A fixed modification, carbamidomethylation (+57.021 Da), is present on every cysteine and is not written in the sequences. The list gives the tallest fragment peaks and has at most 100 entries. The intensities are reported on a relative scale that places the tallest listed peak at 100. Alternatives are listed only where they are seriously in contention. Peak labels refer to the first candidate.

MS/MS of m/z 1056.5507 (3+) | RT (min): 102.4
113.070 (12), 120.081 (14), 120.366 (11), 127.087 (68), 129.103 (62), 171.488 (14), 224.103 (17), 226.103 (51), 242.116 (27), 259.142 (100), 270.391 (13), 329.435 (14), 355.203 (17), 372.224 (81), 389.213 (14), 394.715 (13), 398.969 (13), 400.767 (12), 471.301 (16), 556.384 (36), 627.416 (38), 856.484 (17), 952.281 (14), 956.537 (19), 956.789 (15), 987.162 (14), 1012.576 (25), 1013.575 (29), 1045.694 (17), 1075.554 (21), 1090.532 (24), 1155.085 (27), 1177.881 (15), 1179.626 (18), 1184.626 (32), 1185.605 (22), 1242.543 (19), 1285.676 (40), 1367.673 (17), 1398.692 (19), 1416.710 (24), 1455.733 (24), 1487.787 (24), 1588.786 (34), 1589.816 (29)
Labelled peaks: 259.14 [b2+] | 372.22 [b3+] | 129.10 [y1-H2O+] | 1285.68 [y13+] | 627.42 [y6+] | 556.38 [y5+] | 1588.79 [y16+] | 1184.63 [y12+] | 1013.58 [y10+ isotope] | 242.12 [b2-NH3+] | 1012.58 [y10+] | 1416.71 [y14+] | 1090.53 [y21++] | 1398.69 [y26++] | 355.20 [b3-NH3+] | 856.48 [y8+] | 471.30 [b4+] | 120.08 [imm. F]
Top candidate: SK[Carbamyl]IVEFLQSFDEITAMTGDGVNDAPALKK [40%]

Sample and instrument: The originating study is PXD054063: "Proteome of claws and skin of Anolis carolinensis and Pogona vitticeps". Species listed for the study: Anolis carolinensis and Pogona vitticeps. The study tests whether genes linked to claws (hair keratin homologs and epidermal differentiation complex genes EDYM1 and EDCCs) are expressed as proteins in lizard claws. Claws or claw-bearing toes and skin of the green anole and bearded dragon were compared by shotgun proteomics. The sample: material: back skin. The proteins were cleaved with trypsin. The instrument was Orbitrap Exploris 480, and the fragmentation method was HCD.